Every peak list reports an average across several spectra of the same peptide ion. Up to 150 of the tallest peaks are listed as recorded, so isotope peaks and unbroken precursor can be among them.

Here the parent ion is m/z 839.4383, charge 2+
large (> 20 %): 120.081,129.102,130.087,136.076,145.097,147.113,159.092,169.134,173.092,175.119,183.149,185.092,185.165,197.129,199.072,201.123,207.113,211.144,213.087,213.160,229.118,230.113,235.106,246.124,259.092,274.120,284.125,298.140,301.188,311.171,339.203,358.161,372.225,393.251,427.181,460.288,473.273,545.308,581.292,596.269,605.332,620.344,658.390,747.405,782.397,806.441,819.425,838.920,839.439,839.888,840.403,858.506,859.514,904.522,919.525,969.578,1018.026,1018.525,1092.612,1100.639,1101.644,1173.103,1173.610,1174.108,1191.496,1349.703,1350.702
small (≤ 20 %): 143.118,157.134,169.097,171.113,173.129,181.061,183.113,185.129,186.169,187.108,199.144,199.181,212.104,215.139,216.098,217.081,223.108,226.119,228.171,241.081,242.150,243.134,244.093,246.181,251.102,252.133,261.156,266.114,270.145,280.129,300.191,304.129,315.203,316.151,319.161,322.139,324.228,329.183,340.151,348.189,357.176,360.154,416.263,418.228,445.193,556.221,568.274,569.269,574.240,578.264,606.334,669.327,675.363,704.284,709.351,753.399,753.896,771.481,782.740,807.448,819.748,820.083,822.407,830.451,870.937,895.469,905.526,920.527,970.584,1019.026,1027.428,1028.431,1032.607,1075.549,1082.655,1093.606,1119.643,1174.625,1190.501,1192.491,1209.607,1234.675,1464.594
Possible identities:
1. TAGVDDSILK[+58.0055]FTGPAK | confident
Modified residues: carboxymethylation on K10 | Monoisotopic mass: 1676.8621 Da | Backbone bonds with an ion: 13 of 15
Marked peaks: 120.081 immonium F; 129.102 y(1)-H2O; 130.087 y(1)-NH3; 145.097 a(2); 147.113 y(1); 173.092 b(2); 201.123 y(2)-NH3; 212.104 b(3)-H2O; 226.119 GPA internal; 230.113 b(3); 298.140 DSI-H2O internal; 301.188 a(4); 311.171 b(4)-H2O; 315.203 y(3); 316.151 DSI internal; 329.183 b(4); 372.225 y(4); 473.273 y(5); 620.344 y(6); 753.399 y(14)++; 753.896 y(14)++ isotope; 806.441 y(7); 807.448 y(7) isotope; 839.439 parent++; 919.525 y(8); 920.527 y(8) isotope; 1032.607 y(9); 1119.643 y(10); 1234.675 y(11); 1349.703 y(12); 1350.702 y(12) isotope

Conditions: Sample: Escherichia coli. Fragment ions were generated by HCD.